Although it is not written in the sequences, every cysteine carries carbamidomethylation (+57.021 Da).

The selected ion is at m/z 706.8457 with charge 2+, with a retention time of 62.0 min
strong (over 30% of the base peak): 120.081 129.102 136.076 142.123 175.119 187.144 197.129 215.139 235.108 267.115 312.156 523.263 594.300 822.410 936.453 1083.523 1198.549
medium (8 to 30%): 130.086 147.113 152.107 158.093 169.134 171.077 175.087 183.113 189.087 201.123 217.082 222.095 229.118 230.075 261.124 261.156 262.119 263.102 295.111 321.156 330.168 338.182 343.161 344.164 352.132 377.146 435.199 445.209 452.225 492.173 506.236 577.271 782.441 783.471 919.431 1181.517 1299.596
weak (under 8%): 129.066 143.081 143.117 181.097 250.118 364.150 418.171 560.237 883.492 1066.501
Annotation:
175.119	y1
338.182	y2
452.225	y3
523.263	y4
594.300	y5
822.410	y7
936.453	y8
1083.523	y9
1198.549	y10
1299.596	y11
215.139	b2
330.168	b3
158.093	y1-NH3
321.156	y2-NH3
435.199	y3-NH3
506.236	y4-NH3
577.271	y5-NH3
919.431	y8-NH3
1066.501	y9-NH3
1181.517	y10-NH3
197.129	b2-H2O
312.156	b3-H2O
187.144	a2
143.081	internal AA
189.087	internal TD-CO
201.123	internal DL-CO
217.082	internal TD
229.118	internal DL
230.075	internal ND
235.108	internal DF-CO
262.119	internal FN
263.102	internal DF
343.161	internal NDL
364.150	internal TDF
377.146	internal DFN
492.173	internal DFND
120.081	immonium F
136.076	immonium Y
Sequence: ITDFNDLAANYR, 99%
Modifications: none; Elemental formula: C62H93N17O21; Calculated mass: 1411.6732 Da; Precursor error: +2.6 ppm; Bonds covered: 10 of 11; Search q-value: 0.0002; Species: Treponema denticola; Neutral mass: 1411.677 Da; Residues whose order the peaks leave open: D6-L7

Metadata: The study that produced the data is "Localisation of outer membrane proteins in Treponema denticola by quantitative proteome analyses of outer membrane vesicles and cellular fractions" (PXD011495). Sample source (organism): Treponema denticola ATCC 35405. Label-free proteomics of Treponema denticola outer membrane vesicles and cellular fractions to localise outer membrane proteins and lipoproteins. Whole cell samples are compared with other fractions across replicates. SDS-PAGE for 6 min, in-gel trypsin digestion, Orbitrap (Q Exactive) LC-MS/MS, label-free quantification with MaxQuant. Experimental condition: strain: ATCC 35405. Protease for the digest: trypsin. The instrument used was Q Exactive.